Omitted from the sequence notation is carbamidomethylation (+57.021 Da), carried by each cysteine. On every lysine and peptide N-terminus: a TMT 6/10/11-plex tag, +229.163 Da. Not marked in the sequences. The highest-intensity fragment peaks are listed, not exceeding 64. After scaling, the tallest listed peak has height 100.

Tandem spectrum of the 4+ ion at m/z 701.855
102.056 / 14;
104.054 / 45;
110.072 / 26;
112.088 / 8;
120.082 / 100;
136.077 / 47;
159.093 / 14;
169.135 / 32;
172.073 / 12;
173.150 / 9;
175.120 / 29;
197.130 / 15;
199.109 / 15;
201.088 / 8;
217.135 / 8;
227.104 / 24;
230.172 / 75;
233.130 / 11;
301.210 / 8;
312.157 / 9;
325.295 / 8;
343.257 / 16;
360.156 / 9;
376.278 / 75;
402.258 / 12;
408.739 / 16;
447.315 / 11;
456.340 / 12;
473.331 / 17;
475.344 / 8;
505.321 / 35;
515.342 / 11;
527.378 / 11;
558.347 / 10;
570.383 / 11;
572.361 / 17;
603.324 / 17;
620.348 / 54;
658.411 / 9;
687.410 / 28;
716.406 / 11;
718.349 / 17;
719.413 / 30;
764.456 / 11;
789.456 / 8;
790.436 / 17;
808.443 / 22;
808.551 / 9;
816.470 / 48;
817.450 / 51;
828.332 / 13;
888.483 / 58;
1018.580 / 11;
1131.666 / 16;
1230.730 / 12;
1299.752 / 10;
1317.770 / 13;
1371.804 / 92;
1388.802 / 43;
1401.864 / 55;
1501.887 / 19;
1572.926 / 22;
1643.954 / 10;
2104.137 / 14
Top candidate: ATIGNMAPEYGATMGFFPVDEK
Reliability: very strong
Elemental formula: C121[13C]8H196N26[15N]2O37S2; Monoisotopic mass: 2803.3967 Da; Intensity explained: 55%; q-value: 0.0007; From protein: Aconitate hydratase (acnA, Q0K8F1); Protein positions: 298-319; Precursor neutral mass: 2803.391 Da; Order not shown by the fragments: N5-M6, P8-F17
Ions assigned:
  102.056 immonium E
  104.054 immonium M
  120.082 immonium F
  136.077 immonium Y
  169.135 PV-CO internal
  172.073 GN internal
  197.130 PV internal
  199.109 PE-CO internal
  227.104 PE internal
  230.172 tag ion
  301.210 b1
  312.157 PVD internal
  376.278 y1
  402.258 b2
  408.739 y5(2+)
  505.321 y2
  515.342 b3
  572.361 b4
  603.324 y3-NH3
  620.348 y3
  719.413 y4
  789.456 a6
  816.470 y5
  817.450 b6
  888.483 b7

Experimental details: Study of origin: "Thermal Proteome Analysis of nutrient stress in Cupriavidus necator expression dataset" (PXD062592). Sample species: Cupriavidus necator H16. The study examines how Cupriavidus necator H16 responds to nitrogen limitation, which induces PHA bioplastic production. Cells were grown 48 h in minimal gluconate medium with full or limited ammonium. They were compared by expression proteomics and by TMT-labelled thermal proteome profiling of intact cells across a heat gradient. Digestion: trypsin. Which instrument? Q Exactive. These are deconvoluted peaks, so an ion of higher charge, the precursor included, can appear at its 1+ m/z.